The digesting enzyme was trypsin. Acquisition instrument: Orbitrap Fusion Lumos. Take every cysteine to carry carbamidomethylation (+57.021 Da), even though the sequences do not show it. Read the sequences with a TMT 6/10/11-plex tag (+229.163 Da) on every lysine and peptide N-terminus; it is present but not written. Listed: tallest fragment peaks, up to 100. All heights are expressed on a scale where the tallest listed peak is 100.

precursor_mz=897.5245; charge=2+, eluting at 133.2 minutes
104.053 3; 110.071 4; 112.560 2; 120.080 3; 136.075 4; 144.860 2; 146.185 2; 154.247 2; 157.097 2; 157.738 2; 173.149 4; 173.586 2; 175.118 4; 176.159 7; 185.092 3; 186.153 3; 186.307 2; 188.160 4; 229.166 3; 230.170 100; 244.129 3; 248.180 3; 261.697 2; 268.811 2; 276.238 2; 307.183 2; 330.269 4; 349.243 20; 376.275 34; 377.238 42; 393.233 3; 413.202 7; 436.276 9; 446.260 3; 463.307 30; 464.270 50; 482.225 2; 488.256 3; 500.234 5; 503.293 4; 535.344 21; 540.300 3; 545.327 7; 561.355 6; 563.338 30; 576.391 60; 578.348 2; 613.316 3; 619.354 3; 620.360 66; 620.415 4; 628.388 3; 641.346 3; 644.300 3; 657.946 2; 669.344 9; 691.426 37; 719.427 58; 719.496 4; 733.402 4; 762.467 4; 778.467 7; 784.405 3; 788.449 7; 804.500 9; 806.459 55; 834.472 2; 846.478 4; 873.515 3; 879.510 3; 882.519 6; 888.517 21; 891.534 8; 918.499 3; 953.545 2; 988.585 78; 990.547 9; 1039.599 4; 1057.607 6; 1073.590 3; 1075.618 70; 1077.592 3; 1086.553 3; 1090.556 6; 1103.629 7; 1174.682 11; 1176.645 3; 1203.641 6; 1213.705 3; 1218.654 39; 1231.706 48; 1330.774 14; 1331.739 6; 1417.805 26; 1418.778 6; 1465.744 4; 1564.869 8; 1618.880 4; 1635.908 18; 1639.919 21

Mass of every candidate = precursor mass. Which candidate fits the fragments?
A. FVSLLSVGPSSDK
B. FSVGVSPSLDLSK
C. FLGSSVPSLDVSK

B, FSVGVSPSLDLSK.

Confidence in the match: near certain, 99%
Assignments: 230.170: cleaved tag | 988.585: y7 | 1075.618: y8 | 620.360: b4 | 576.391: y3 | 719.427: b5 | 806.459: b6 | 464.270: b2 | 1231.706: y10 | 377.238: b1 | 1218.654: b10 | 376.275: y1 | 563.338: b3 | 463.307: y2 | 1417.805: y12 | 888.517: precursor-H2O^2 | 535.344: a3 | 349.243: a1 | 1330.774: y11 | 1174.682: y9 | 990.547: b8 | 436.276: a2 | 804.500: y5 | 891.534: y6 | 1103.629: b9 | 788.449: b6-H2O | 545.327: b3-H2O | 778.467: a6 | 413.202: internal PSLD | 1331.739: b11 | 1057.607: y8-H2O | 1418.778: b12 | 873.515: y6-H2O | 120.080: imm(F) | 446.260: b2-H2O | 244.129: internal SVG | 613.316: internal PSLDLS | 1213.705: y10-H2O | 185.092: internal SP | 157.097: internal VG